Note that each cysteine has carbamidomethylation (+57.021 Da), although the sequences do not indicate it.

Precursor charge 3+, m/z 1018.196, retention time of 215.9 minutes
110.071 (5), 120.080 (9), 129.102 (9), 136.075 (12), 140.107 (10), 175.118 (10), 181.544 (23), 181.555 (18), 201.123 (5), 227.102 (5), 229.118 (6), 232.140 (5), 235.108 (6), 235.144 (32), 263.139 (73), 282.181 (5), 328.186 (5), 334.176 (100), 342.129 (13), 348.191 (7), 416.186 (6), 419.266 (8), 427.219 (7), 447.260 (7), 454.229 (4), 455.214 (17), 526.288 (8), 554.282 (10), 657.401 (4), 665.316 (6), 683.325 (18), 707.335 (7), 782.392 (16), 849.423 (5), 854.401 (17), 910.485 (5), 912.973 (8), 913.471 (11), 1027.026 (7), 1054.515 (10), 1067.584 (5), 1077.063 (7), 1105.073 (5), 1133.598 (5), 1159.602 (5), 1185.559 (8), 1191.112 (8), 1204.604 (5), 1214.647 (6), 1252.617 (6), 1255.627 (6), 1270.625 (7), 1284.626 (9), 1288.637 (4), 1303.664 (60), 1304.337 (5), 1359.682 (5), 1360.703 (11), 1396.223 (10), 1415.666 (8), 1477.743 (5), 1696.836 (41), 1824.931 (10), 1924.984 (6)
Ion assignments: 120.08: immonium F, 136.08: immonium Y, 175.12: y1, 201.12: internal TV, 227.10: internal PE, 229.12: internal DL, 232.14: y2, 235.11: internal YA, 235.14: a2, 263.14: b2, 282.18: internal PK(prop), 328.19: internal DLV, 334.18: b3, 342.13: internal PED, 348.19: internal YAL, 419.27: a4, 447.26: b4, 455.21: internal LPED, 554.28: internal PEDLV, 683.33: internal PEDLVE, 707.34: y6, 854.40: y7, 912.97: y15(2+), 913.47: y15(2+) M+1, 1027.03: y17(2+), 1054.52: y9, 1185.56: y10, 1284.63: y11, 1303.66: y22(2+), 1415.67: y12, 1696.84: y14, 1824.93: y15
Matches:
1. VYALPEDLVEVKPK(prop)MVMTVFACLMGR (confidence 0.85)
Calculated mass: 3051.5670 Da
Explained intensity: 70%
Observed mass: 3051.566 Da
Order not fixed by the main ion series: V1-Y2, P5-V9, E10-V11, P13-K14, T18-V19, A21-M24

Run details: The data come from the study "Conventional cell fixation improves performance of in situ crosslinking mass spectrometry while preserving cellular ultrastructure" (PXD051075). Species in the dataset: Escherichia coli and Homo sapiens. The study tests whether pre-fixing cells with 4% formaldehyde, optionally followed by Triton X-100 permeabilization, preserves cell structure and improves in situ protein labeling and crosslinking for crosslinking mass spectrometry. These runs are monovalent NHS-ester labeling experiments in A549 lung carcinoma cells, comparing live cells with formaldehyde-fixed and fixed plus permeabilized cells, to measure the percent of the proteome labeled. Recorded for this sample: strain: A549; material: cells; treatment: no fixation; dose: 1 mM labeling reagent; time: 30 min labeling; medium: Ham's F-12K with 10% FBS. The sample was digested using trypsin. Mass spectrometer: Orbitrap Eclipse. Fragmentation method: HCD.